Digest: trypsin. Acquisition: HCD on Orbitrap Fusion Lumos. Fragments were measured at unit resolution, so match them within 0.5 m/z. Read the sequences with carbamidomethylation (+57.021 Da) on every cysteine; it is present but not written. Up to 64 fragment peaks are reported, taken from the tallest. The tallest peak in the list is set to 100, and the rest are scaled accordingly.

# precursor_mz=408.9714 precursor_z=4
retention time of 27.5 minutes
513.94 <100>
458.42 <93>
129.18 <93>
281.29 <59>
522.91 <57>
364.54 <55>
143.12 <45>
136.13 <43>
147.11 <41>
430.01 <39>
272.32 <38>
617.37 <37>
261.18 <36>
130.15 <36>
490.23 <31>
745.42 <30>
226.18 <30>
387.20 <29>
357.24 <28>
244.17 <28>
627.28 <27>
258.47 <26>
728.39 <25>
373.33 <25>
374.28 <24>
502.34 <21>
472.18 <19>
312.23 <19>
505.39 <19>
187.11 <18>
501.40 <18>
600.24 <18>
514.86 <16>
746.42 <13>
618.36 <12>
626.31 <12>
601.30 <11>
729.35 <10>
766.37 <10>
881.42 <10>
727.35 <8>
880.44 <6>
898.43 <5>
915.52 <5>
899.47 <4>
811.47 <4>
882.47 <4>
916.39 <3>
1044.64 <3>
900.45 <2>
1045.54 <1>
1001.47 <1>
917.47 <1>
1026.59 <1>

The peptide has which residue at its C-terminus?
Lysine, i.e. K.

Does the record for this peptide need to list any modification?
No, none.

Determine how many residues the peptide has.
The peptide has 14 residues.

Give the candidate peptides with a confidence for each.
1. MKETVEGLQDKLNK	very high

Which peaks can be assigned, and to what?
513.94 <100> [n/a]
458.42 <93> [y(8)^2+]
129.18 <93> [y(1)-18]
281.29 <59> [n/a]
522.91 <57> [y(9)^2+]
364.54 <55> [n/a]
143.12 <45> [n/a]
136.13 <43> [n/a]
147.11 <41> [y(1)]
430.01 <39> [y(7)^2+]
272.32 <38> [n/a]
617.37 <37> [y(5)]
261.18 <36> [y(2)]
130.15 <36> [n/a]
490.23 <31> [b(4)]
745.42 <30> [y(6)]
226.18 <30> [n/a]
387.20 <29> [n/a]
357.24 <28> [y(3)-17]
244.17 <28> [y(2)-17]
627.28 <27> [n/a]
258.47 <26> [n/a]
728.39 <25> [y(6)-17]
373.33 <25> [y(6)^2+]
374.28 <24> [y(3)]
502.34 <21> [y(4)]
472.18 <19> [b(4)-18]
312.23 <19> [n/a]
505.39 <19> [n/a]
187.11 <18> [n/a]
501.40 <18> [y(13)^3+]
600.24 <18> [n/a]
514.86 <16> [n/a]
746.42 <13> [y(6) M+1]
618.36 <12> [y(5) M+1]
626.31 <12> [n/a]
601.30 <11> [n/a]
729.35 <10> [y(6)-17 M+1]
766.37 <10> [n/a]
881.42 <10> [n/a]
727.35 <8> [y(6)-18]
880.44 <6> [n/a]
898.43 <5> [y(8)-17]
915.52 <5> [y(8)]
899.47 <4> [n/a]
811.47 <4> [n/a]
882.47 <4> [n/a]
916.39 <3> [y(8) M+1]
1044.64 <3> [y(9)]
900.45 <2> [n/a]
1045.54 <1> [y(9) M+1]
1001.47 <1> [n/a]
917.47 <1> [n/a]
1026.59 <1> [n/a]

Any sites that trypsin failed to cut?
The enzyme failed to cut after K2 and K11, giving a count of 2.